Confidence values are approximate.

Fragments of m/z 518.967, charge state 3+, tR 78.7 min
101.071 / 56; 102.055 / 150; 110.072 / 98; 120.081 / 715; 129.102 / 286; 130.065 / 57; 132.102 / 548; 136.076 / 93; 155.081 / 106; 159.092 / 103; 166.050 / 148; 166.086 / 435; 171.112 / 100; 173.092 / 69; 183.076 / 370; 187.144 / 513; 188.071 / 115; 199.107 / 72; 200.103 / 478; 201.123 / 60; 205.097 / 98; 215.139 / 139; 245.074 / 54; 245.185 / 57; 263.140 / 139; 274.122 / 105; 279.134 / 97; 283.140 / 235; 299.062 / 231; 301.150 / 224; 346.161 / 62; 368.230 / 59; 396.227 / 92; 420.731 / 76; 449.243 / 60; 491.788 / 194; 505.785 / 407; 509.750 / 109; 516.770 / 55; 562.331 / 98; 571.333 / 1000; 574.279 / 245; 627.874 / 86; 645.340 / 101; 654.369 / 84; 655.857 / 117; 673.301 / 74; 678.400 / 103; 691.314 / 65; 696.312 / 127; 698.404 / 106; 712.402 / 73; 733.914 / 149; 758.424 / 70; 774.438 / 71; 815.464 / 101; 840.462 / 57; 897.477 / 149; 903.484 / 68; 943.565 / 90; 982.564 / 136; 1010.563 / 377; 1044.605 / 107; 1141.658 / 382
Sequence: AQTIPTKDRLEGLL
How sure: 99%
PTMs: none | Monoisotopic mass: 1553.8777 Da | Explained intensity: 41% | Cleavages seen: 8 of 13 | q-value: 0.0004 | Source protein: Methylglutaconyl-CoA hydratase, mitochondrial (AUH, Q13825) | Protein's organism: Homo sapiens | Observed mass: 1553.879 Da
Ions assigned: 101.071 (immonium Q), 102.055 (immonium E), 132.102 (y1), 183.076 (b2-NH3), 200.103 (b2), 245.185 (y2), 283.140 (b3-H2O), 301.150 (b3), 396.227 (b4-H2O), 562.331 (y10-H2O^2+), 571.333 (y10^2+), 627.874 (y11^2+), 655.857 (b12^2+), 678.400 (y12^2+), 712.402 (b13^2+), 733.914 (y13-NH3^2+), 815.464 (y7), 943.565 (y8), 1044.605 (y9), 1141.658 (y10)

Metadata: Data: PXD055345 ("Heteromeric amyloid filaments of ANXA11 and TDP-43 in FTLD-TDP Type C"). The sample was taken from Homo sapiens. The protease used was chymotrypsin. Acquired on Q Exactive Plus with HCD.